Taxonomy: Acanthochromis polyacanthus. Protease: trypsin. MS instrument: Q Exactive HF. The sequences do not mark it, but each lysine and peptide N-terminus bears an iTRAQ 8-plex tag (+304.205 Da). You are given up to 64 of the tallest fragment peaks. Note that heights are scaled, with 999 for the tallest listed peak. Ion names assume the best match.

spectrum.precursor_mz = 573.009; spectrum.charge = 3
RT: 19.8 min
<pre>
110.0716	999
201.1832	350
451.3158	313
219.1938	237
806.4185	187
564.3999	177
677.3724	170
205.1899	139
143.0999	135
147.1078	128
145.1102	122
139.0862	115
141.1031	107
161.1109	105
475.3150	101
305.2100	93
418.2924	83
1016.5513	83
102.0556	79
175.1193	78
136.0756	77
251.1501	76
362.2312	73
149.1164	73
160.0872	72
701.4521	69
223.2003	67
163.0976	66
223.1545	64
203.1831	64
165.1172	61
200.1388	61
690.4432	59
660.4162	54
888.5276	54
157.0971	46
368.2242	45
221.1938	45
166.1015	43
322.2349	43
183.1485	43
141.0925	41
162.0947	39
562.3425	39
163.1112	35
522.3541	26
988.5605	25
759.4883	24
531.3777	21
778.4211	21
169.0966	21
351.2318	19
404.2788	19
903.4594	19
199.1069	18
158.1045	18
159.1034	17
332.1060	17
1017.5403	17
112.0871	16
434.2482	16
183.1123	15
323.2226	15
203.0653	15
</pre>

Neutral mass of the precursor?
1716.005 Da, the result of (m/z minus 1.00728) times 3.

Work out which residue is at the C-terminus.
Lysine (K).

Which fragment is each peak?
{"451.3158": "y1", "564.3999": "y2", "701.4521": "y3", "351.2318": "y3^2+", "362.2312": "b1", "475.3150": "b2", "562.3425": "b3", "677.3724": "b4", "806.4185": "b5", "903.4594": "b6", "1016.5513": "b7", "778.4211": "a5", "988.5605": "a7", "203.0653": "internal SD", "223.1545": "internal IH-28", "251.1501": "internal IH", "332.1060": "internal SDE", "102.0556": "E immonium", "110.0716": "H immonium", "305.2100": "cleaved tag"}

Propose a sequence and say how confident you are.
1. GISDEPIHLK - high, 99%

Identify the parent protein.
Dynamin-1-like protein (A0A3Q1F9X2), residues 133 to 142 (other genes whose proteins hold it: 3).

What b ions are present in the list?
b1, b2, b3, b4, b5, b6 and b7.

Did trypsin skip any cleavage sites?
None were missed.